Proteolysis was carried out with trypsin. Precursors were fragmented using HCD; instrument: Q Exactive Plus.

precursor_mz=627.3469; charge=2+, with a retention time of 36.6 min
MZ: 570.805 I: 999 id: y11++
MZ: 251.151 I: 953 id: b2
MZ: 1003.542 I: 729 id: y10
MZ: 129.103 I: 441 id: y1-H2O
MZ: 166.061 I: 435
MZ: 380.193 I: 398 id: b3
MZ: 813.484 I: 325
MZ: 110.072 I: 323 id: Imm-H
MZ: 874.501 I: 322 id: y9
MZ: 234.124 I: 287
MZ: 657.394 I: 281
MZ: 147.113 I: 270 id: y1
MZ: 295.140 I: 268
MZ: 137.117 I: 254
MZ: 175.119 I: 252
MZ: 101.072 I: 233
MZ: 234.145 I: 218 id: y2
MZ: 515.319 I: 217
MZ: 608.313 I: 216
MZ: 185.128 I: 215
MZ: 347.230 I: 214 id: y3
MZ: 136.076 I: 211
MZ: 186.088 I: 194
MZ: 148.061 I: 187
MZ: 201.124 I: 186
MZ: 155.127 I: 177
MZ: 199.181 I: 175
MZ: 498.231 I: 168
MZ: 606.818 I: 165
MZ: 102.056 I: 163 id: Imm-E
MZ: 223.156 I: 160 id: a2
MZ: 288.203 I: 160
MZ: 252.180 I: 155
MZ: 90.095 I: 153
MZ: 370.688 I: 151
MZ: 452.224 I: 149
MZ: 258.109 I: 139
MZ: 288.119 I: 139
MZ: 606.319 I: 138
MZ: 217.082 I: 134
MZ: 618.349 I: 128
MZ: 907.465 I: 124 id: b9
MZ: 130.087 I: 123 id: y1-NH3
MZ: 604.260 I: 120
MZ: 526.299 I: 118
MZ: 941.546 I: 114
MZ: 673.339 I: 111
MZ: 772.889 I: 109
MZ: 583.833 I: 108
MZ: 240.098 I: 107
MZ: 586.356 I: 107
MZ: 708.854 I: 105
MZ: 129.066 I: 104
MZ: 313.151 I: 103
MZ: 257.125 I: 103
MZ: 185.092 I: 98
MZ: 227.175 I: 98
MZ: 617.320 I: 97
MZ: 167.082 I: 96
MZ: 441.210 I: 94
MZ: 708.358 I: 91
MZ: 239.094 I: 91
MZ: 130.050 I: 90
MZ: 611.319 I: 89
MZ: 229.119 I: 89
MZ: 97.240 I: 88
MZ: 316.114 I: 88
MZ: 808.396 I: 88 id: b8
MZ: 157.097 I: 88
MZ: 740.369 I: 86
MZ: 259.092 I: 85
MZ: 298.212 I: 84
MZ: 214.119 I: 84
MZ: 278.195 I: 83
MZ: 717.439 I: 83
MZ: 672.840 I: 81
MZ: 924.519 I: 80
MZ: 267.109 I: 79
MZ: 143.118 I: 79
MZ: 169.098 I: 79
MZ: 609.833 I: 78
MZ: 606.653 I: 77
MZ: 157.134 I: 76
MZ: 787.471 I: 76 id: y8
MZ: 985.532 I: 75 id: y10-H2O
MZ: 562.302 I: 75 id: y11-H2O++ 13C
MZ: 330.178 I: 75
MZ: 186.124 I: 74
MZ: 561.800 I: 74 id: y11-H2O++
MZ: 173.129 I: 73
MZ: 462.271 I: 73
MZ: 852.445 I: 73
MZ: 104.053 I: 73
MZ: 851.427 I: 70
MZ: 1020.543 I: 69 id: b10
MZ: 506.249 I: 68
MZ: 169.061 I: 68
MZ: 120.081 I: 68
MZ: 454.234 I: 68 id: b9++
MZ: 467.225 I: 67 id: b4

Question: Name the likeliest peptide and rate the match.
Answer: IHESGANVVLSK (0.99)

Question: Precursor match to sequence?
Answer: The computed m/z is 627.3461; the error is therefore +1.4 ppm.

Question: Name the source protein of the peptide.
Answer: T-complex protein 1 subunit eta (CCT7, Q9VHL2), residues 280 to 291.

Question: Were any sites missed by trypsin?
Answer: None present.

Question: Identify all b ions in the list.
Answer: b2, b3, b4, b8, b9 and b10.